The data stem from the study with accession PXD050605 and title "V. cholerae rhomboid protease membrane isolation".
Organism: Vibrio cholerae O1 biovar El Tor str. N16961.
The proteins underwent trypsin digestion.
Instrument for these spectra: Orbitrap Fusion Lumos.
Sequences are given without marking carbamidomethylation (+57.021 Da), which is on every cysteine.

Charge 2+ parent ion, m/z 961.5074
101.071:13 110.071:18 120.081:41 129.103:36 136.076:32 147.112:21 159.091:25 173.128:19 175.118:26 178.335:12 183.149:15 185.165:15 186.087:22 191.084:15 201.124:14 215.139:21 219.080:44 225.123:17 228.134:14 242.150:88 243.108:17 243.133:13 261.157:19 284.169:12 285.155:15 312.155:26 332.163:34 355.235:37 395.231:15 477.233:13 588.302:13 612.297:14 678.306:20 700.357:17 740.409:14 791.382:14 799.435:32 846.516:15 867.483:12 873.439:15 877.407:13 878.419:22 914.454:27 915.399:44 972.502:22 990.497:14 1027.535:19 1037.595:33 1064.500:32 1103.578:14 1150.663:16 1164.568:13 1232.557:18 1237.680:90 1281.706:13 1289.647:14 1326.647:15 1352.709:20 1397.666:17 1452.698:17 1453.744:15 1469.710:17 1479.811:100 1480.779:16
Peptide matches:
  IQLVAAYVWSLSNSENK (0.99)
PTMs: none
Theoretical neutral mass: 1920.9945 Da
Intensity explained: 28%
Bond coverage: 11 of 16
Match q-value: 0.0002
Protein: Cbb3-type cytochrome c oxidase subunit (VC_1439, Q9KS22)
Residues: 310-326
Measured neutral mass: 1921.000 Da
Order not fixed by the main ion series: I1-Q2, V4-A5, Y7-V8, S12-N13, S14-E15
Annotation: [(147.112, "y1"), (261.157, "y2"), (477.233, "y4"), (678.306, "y6"), (791.382, "y7"), (878.419, "y8"), (1064.500, "y9"), (1326.647, "y11"), (1397.666, "y12"), (242.150, "b2"), (355.235, "b3"), (129.103, "y1-H2O"), (225.123, "b2-NH3"), (101.071, "imm Q"), (136.076, "imm Y"), (159.091, "imm W")]